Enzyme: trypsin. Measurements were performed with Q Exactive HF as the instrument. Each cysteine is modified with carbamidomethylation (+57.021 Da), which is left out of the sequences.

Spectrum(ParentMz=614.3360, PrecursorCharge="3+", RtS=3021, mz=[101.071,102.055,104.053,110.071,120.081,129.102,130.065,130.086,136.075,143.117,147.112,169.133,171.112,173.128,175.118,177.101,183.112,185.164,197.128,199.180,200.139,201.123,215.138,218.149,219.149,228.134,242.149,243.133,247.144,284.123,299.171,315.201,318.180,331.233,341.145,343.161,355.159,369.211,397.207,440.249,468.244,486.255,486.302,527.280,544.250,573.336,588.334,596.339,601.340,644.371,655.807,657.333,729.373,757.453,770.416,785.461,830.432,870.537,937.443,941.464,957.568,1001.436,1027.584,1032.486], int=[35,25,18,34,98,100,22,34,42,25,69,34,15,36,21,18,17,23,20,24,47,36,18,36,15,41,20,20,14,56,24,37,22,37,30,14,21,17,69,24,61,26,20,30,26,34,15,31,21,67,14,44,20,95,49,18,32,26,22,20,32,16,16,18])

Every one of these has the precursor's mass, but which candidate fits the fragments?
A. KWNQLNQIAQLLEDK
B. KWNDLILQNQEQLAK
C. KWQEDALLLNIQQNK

Answer: B

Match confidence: almost certain, 99%
Peaks accounted for: y1 (147.112) | y2 (218.149) | y3 (331.233) | y5 (588.334) | y7 (830.432) | b4 (544.250) | b5 (657.333) | b6 (770.416) | y1-H2O (129.102) | y1-NH3 (130.086) | y2-H2O (200.139) | y2-NH3 (201.123) | y8-NH3 (941.464) | internal-NDL (343.161) | Imm-Q (101.071) | Imm-E (102.055)